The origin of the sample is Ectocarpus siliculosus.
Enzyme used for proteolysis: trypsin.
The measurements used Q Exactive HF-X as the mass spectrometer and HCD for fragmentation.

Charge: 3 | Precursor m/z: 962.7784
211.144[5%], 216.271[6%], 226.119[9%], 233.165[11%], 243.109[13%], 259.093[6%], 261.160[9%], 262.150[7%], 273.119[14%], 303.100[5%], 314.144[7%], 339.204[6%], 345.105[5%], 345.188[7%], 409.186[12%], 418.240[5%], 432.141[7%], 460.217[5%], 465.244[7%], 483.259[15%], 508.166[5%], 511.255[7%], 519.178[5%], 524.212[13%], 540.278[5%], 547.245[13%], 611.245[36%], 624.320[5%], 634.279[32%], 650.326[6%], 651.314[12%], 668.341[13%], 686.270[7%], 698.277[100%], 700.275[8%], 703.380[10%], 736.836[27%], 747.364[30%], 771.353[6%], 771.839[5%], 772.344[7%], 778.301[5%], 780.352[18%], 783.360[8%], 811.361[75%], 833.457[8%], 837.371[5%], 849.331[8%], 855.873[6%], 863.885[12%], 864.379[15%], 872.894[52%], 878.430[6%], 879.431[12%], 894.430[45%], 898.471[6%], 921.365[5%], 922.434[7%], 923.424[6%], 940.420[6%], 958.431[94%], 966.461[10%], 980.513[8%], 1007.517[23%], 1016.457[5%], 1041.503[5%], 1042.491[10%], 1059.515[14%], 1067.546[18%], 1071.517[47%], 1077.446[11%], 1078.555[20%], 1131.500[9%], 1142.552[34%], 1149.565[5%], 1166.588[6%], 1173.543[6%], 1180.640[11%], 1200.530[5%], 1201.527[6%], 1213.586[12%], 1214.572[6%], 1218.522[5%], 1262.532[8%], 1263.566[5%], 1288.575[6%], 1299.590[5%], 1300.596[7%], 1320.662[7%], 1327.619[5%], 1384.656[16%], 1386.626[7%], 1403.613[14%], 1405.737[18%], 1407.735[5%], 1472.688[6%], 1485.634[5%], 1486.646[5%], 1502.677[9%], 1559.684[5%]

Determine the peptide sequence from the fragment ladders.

The neutral mass is 2885.313 Da for the 3+ precursor at m/z 962.7784.

y ladder, starting at 19.018 for water plus a proton, read from the C-terminus:
y2 262.150: +243.132 = a gap (could be D + K, or R + S, in either order)
y3 409.186: +147.036 = M(+15.99)
y4 524.212: +115.026 = D
y5 611.245: +87.033 = S
y6 698.277: +87.032 = S
y7 811.361: +113.084 = L/I
y8 958.431: +147.070 = F
y9 1071.517: +113.086 = L/I
y10 1142.552: +71.035 = A
y11 1213.586: +71.034 = A
y12 1327.619: +114.033 = N
y13 1384.656: +57.037 = G
What remains between the final y ion and the whole peptide (MH+)? 1501.66 = a stretch that the mass alone does not identify

b-ion ladder, read starting at the N-terminus, from a single proton (1.007):
b? 273.119: +272.112 = a stretch that the mass alone does not identify
b? 483.259: +210.140 = a gap (could be L/I + P, in either order)
b? 540.278: +57.019 = G
b? 668.341: +128.063 = Q
b? 783.360: +115.019 = D
b? 1059.515: +276.155 = a gap (could be L/I + Y, in either order)
b? 1173.543: +114.028 = N
b? 1288.575: +115.032 = D
b? 1403.613: +115.038 = D
b? 1502.677: +99.064 = V
b? 1559.684: +57.007 = G

These steps get as far as <gap 272.112><gap 210.140>GQD<gap 276.155>NDDVGNAALFLSSDM[+15.9949]<gap 243.132>, leaving the gaps open. I and L are not distinguished.

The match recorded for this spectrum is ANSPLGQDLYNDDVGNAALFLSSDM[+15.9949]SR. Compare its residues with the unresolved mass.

272.112: ANS, 272.112 by calculation
210.140: PL, 210.137 by calculation
276.155: LY, 276.147 by calculation
243.132: SR, 243.133 by calculation
Whole peptide: calculated 2885.314 Da, measured 2885.313.

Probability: 0.99
What each peak is: 211.144 int(PL) | 233.165 int(LF-28) | 243.109 int(GNA) | 261.160 int(LF) | 262.150 y_2 | 273.119 b_3 | 314.144 int(GNAA) | 345.105 int(NDD) | 345.188 y_3-64 | 409.186 y_3 | 460.217 y_4-64 | 465.244 b_5-18 | 483.259 b_5 | 508.166 int(YNDD) | 511.255 int(PLGQD) | 524.212 y_4 | 540.278 b_6 | 547.245 y_5-64 | 611.245 y_5 | 634.279 y_6-64 | 650.326 b_7-18 | 651.314 b_7-17 | 668.341 b_7 | 698.277 y_6 | 747.364 y_7-64 | 783.360 b_8 | 811.361 y_7 | 878.430 b_9-18 | 879.431 b_9-17 | 894.430 y_8-64 | 940.420 y_8-18 | 958.431 y_8 | 1007.517 y_9-64 | 1041.503 b_10-18 | 1042.491 b_10-17 | 1059.515 b_10 | 1071.517 y_9 | 1078.555 y_10-64 | 1142.552 y_10 | 1173.543 b_11 | 1213.586 y_11 | 1288.575 b_12 | 1320.662 y_13-64 | 1327.619 y_12 | 1384.656 y_13 | 1403.613 b_13 | 1485.634 b_14-17 | 1486.646 b_14-17 13C | 1502.677 b_14 | 1559.684 b_15